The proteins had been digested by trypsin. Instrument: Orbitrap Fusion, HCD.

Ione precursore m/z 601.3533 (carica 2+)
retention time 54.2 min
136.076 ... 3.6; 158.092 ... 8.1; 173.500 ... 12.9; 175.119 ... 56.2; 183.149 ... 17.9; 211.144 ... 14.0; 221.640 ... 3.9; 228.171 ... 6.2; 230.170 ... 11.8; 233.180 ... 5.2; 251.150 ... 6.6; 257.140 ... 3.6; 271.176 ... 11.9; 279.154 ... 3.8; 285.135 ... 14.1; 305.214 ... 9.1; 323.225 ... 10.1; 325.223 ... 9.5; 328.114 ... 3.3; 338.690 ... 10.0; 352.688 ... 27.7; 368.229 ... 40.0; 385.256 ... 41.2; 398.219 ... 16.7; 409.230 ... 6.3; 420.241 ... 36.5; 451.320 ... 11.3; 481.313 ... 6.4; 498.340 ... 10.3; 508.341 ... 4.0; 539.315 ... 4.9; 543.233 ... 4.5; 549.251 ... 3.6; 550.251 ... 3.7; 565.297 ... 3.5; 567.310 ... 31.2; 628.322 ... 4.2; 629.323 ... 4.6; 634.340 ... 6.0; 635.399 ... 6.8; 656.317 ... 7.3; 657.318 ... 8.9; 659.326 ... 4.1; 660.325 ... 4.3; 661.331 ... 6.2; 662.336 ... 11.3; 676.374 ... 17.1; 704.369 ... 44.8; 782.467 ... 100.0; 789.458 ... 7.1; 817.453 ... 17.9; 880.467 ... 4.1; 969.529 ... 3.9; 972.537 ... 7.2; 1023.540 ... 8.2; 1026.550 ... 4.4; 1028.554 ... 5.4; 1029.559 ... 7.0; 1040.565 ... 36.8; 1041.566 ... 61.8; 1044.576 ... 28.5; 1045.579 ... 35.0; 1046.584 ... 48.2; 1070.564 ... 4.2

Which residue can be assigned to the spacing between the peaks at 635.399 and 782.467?
Taking the difference yields 147.068, in agreement with phenylalanine (F), residue mass 147.068.

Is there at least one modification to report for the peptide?
Yes; a TMTpro tag on the N-terminus.

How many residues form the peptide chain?
7 residues in total.

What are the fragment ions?
175.119 y1 | 385.256 y3 | 498.340 y4 | 635.399 y5 | 782.467 y6 | 420.241 b1 | 567.310 b2 | 704.369 b3 | 817.453 b4 | 409.230 b4^2 | 158.092 y1-17 | 271.176 y2-17 | 368.229 y3-17 | 481.313 y4-17 | 539.315 a2 | 676.374 a3 | 789.458 a4 | 183.149 int(LP-28) | 211.144 int(LP) | 251.150 int(HL) | 257.140 int(FH-28) | 285.135 int(FH) | 398.219 int(FHL) | 305.214 intact tag

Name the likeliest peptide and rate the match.
[TMTpro]-DFHLPLR [highly likely]

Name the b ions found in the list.
b1, b2, b3 and b4.

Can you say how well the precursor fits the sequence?
Expected m/z 601.3543; deviation -1.6 ppm.

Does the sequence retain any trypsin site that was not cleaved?
Missed sites: 0.